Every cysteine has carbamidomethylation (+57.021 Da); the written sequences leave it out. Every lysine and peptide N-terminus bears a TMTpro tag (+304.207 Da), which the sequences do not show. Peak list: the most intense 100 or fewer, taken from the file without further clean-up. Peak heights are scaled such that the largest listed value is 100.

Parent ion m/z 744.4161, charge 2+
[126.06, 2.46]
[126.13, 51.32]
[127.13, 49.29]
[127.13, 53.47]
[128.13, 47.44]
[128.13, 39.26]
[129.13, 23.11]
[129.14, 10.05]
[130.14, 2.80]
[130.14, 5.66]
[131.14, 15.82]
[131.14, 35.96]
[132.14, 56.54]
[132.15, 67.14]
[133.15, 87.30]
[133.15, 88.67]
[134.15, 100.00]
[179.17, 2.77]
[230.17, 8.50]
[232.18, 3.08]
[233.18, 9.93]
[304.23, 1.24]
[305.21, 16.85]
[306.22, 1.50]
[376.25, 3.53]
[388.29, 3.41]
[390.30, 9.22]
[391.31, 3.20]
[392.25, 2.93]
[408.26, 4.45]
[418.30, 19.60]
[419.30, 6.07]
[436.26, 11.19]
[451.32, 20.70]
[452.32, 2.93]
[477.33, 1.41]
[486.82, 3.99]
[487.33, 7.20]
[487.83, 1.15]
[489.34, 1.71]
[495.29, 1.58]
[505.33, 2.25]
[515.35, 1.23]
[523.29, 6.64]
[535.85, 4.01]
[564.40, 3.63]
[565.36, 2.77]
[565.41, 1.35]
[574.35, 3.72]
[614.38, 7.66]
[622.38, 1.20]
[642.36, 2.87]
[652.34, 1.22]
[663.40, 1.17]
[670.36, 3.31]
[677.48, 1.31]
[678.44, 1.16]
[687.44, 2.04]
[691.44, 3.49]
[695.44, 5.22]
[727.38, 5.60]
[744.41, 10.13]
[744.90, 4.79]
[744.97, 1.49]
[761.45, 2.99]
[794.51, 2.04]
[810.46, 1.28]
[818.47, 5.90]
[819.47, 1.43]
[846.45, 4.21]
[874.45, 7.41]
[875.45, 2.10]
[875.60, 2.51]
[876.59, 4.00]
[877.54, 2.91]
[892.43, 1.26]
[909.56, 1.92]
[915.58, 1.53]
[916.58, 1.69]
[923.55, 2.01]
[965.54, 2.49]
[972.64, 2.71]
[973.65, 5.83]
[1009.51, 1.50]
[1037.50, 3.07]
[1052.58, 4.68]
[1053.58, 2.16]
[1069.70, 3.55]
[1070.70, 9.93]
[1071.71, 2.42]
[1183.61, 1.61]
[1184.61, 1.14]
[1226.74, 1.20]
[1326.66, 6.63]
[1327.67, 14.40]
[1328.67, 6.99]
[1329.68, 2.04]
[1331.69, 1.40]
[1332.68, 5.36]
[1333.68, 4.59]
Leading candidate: MSFGFYK
Estimated probability: 99%
Chemical formula: C59[13C]14H108N10[15N]4O16S
Precursor mass error: +2.5 ppm
Intensity explained: 78%
Bond coverage: 6 of 6
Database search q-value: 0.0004
Species: Homo sapiens
Order not shown by the fragments: none
Peaks accounted for:
m/z 126.13: tag reporter
m/z 127.13: tag reporter
m/z 127.13: tag reporter
m/z 128.13: tag reporter
m/z 128.13: tag reporter
m/z 129.13: tag reporter
m/z 129.14: tag reporter
m/z 130.14: tag reporter
m/z 130.14: tag reporter
m/z 131.14: tag reporter
m/z 131.14: tag reporter
m/z 132.14: tag reporter
m/z 132.15: tag reporter
m/z 133.15: tag reporter
m/z 133.15: tag reporter
m/z 134.15: tag reporter
m/z 305.21: whole tag
m/z 306.22: whole tag 13C
m/z 408.26: a1
m/z 436.26: b1
m/z 451.32: y1
m/z 452.32: y1 13C
m/z 495.29: a2
m/z 523.29: b2
m/z 614.38: y2
m/z 642.36: a3
m/z 652.34: b3-H2O
m/z 670.36: b3
m/z 727.38: b4
m/z 761.45: y3
m/z 818.47: y4
m/z 819.47: y4 13C
m/z 846.45: a5
m/z 874.45: b5
m/z 875.45: b5 13C
m/z 965.54: y5
m/z 1037.50: b6
m/z 1052.58: y6
m/z 1053.58: y6 13C

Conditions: Taxonomy: Homo sapiens. Conditions of this sample: material: cells; health: childhood B cell precursor acute lymphoblastic leukemia; extract: soluble protein after heat treatment; fraction: 56. The sample was digested using trypsin. The measurements used Q Exactive HF as the mass spectrometer and HCD for fragmentation.